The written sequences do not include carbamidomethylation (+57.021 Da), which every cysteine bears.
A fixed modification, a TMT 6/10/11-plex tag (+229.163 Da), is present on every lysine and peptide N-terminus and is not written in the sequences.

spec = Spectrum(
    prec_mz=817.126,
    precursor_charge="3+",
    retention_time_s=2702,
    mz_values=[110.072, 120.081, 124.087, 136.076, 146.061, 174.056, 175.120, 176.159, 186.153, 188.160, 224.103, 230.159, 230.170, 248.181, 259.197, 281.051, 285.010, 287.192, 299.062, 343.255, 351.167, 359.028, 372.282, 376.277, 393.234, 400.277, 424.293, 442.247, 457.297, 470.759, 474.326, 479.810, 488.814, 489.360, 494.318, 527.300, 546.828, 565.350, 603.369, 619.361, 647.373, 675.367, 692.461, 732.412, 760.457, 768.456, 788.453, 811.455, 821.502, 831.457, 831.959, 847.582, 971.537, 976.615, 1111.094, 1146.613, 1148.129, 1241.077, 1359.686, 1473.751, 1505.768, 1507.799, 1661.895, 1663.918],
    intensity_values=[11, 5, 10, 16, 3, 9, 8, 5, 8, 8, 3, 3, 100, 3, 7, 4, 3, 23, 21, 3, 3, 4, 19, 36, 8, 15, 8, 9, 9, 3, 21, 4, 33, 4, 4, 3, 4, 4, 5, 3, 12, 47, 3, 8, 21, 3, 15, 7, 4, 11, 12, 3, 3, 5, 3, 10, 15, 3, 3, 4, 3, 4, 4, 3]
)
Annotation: y1 (376.277), y3 (847.582), y3++ (424.293), y4 (976.615), y4++ (488.814), y11 (1661.895), y11++ (831.457), b1 (287.192), b2 (400.277), b3 (457.297), b4 (675.367), b5 (788.453), b12 (1473.751), y4-H2O++ (479.810), a1 (259.197), a2 (372.282), a4 (647.373), a5 (760.457), precursor-NH3+++ (811.455), whole tag (230.170), y11++ M+1 (831.959)
Likeliest peptide: GIGW[+31.9898]IPSGSLEDEKNK [90%]
Elemental formula: C100[13C]12H180N23[15N]3O34; Calculated monoisotopic mass: 2448.3469 Da; Bond coverage: 8 of 15; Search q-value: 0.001; Species: Mus musculus; Residues the ladder does not order: P6-D12, K14-N15

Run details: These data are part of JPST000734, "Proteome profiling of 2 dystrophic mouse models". Sample species: Mus musculus. The sample: strain: C57BL/6 background; material: tibialis anterior muscle; health: mixed: healthy and Duchenne muscular dystrophy models; time: 80 weeks of age; multiplexed genotypes: wild type, mdx, mdx52 (3 mice each); fraction: IEF fraction 71. The sample was digested using trypsin. Tandem mass spectra were obtained on Q Exactive by means of HCD fragmentation.